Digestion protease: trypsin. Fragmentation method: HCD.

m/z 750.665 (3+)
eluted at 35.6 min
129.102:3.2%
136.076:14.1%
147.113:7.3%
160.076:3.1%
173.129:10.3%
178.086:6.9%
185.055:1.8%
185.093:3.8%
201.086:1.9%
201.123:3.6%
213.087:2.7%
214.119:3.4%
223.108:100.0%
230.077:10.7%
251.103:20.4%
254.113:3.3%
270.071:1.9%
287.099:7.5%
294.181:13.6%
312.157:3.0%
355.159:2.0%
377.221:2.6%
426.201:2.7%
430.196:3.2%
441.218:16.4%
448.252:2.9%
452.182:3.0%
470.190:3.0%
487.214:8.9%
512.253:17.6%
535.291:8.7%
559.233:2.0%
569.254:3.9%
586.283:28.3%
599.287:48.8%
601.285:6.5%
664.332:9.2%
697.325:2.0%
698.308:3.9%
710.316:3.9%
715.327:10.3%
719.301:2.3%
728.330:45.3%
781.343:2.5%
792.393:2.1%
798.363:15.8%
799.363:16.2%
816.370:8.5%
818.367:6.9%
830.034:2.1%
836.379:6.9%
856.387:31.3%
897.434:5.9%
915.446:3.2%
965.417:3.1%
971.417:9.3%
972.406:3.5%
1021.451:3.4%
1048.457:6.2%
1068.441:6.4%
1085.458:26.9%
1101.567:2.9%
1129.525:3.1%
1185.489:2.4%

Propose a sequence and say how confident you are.
SYPSSTNVETVNDGAESAM[+15.9949]FK
Estimated confidence: 99%

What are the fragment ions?
a2	223.108
y5	599.287
y6	728.330
y8	856.387
int(PSSTNV)	586.283
y10	1085.458
b2	251.103
y4	512.253
y3	441.218
y7	799.363
imm(Y)	136.076
y2	294.181
int(ND)	230.077
int(TV-28)	173.129
y9	971.417
y6-64	664.332
int(PSSTN)	487.214
y5-64	535.291
int(NDG)	287.099
y1	147.113
b8	836.379
b8-18	818.367
y10-17	1068.441
b10-18	1048.457
y6-18	710.316
int(PS)	185.093
int(TV)	201.123
int(NV)	214.119
int(TVND)	430.196
y1-18	129.102
b9	965.417
y4-64	448.252
y3-64	377.221
b7-18	719.301
y8-64	792.393
int(AE)	201.086